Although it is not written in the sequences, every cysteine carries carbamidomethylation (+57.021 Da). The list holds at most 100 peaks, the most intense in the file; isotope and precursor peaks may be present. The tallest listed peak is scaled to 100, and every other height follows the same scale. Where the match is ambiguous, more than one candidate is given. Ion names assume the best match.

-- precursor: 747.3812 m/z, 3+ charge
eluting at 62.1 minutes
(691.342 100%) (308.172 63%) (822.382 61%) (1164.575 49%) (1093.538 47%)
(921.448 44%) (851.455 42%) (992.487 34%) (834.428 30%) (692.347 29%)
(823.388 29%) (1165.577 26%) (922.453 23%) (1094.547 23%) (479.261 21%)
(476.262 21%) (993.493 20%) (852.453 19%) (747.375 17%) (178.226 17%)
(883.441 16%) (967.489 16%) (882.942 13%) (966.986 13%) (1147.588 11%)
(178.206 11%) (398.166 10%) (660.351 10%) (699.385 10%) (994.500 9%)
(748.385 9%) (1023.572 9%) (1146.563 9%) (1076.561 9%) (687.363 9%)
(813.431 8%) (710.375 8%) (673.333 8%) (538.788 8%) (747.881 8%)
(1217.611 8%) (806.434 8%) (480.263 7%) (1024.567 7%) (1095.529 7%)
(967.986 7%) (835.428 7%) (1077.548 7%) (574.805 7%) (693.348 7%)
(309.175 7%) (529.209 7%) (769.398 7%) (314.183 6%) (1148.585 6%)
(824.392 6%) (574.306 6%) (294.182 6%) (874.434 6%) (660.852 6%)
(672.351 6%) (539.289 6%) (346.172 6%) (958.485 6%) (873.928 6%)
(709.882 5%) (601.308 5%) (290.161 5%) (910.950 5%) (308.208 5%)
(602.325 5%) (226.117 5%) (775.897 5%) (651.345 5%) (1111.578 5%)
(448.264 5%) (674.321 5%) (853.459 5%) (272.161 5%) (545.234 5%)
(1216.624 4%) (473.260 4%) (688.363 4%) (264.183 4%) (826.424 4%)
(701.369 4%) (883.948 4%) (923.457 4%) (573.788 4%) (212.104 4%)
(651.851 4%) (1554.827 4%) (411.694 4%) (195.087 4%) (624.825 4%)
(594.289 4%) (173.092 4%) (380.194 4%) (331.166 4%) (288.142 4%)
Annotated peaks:
- 294.182: y2
- 479.261: y4
- 594.289: y5
- 691.342: y6
- 346.172: y6 2+
- 822.382: y7
- 411.694: y7 2+
- 921.448: y8
- 992.487: y9
- 1093.538: y10
- 1164.575: y11
- 882.942: y15 2+
- 966.986: y17 2+
- 308.172: b3
- 476.262: b5
- 687.363: b7
- 834.428: b8
- 1076.561: b9
- 538.788: b9 2+
- 574.306: b10 2+
- 624.825: b11 2+
- 660.351: b12 2+
- 709.882: b13 2+
- 673.333: y6-H2O
- 674.321: y6-NH3
- 1146.563: y11-H2O
- 573.788: y11-H2O 2+
- 873.928: y15-H2O 2+
- 958.485: y17-NH3 2+
- 290.161: b3-H2O
- 651.345: b12-H2O 2+
- 701.369: b13-NH3 2+
- 448.264: a5
- 806.434: a8
- 173.092: internal AT
- 195.087: internal GH
- 212.104: internal PN
- 272.161: internal TAV
- 314.183: internal K(gg)A
- 380.194: internal PAPN
- 398.166: internal PDGQ
- 545.234: internal PDGQF
- 601.308: internal PNFK(gg)
- 672.351: internal PNFK(gg)A
- 769.398: internal PAPNFK(gg)
- 309.175: b3 M+1
- 480.263: y4 M+1
- 539.289: b9 2+ M+1
- 574.805: b10 2+ M+1
- 651.851: b12-H2O 2+ M+1
- 660.852: b12 2+ M+1
- 688.363: b7 M+1
- 692.347: y6 M+1
- 693.348: y6 M+2
- 823.388: y7 M+1
- 824.392: y7 M+2
- 835.428: b8 M+1
- 874.434: y15-H2O 2+ M+1
- 883.441: y15 2+ M+1
- 883.948: y15 2+ M+2
- 922.453: y8 M+1
- 923.457: y8 M+2
- 967.489: y17 2+ M+1
- 967.986: y17 2+ M+2
- 993.493: y9 M+1
- 994.500: y9 M+2
- 1094.547: y10 M+1
- 1165.577: y11 M+1
Ranked matches:
#1 IGHPAPNFK(gg)ATAVMPDGQFK (very high, 99%)
Modified residues: a diglycine remnant of ubiquitin on K9; Calculated mass: 2239.1208 Da; Intensity explained: 78%; Bond coverage: 13 of 19; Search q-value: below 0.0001; Neutral mass: 2239.122 Da

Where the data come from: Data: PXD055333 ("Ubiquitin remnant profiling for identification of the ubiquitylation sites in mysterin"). The material is from Homo sapiens. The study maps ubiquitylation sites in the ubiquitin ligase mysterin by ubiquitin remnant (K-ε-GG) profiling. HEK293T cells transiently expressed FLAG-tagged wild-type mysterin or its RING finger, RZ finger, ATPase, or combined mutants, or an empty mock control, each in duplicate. Protein digestion was performed with trypsin. The measurements used Orbitrap Fusion Lumos as the mass spectrometer and HCD for fragmentation.